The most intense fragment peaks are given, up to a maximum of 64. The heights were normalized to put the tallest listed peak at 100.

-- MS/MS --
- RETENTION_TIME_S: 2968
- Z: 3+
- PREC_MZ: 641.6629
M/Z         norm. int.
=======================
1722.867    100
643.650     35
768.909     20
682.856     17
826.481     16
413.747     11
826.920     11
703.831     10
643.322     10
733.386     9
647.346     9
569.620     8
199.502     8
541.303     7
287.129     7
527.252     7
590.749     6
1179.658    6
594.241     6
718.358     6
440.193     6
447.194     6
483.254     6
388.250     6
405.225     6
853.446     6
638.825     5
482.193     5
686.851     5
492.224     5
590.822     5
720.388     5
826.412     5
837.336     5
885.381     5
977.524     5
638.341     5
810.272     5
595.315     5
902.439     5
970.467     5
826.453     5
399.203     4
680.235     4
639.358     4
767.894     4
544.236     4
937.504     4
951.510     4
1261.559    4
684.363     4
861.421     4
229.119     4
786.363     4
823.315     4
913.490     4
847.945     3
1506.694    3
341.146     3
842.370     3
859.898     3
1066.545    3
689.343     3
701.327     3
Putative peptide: SLADATANLEGNKTYLNK
Assignment confidence: very high
Elemental formula: C82H135N23O30 | Explained intensity: 38% | Neutral mass: 1921.967 Da | Stretches of unproven order: S1-L2, G11-K13, T14-K18
Interpreted peaks:
| m/z | ion |
|---|---|
| 638.341 | y5 |
| 638.825 | y11-NH3++ |
| 643.322 | b13++ |
| 647.346 | y11++ |
| 682.856 | y12++ |
| 733.386 | y13++ |
| 768.909 | y14++ |
| 826.412 | y15++ |
| 937.504 | y8 |
| 1066.545 | y9 |
| 1179.658 | y10 |
| 1722.867 | y16 |

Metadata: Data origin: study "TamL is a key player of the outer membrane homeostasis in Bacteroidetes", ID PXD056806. The sample was taken from Flavobacterium johnsoniae. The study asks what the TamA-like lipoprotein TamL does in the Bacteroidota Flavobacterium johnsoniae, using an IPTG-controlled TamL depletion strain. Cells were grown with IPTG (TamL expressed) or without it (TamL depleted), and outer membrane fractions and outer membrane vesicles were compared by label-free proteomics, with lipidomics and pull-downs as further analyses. enzyme=trypsin. The measurements were made on timsTOF Pro.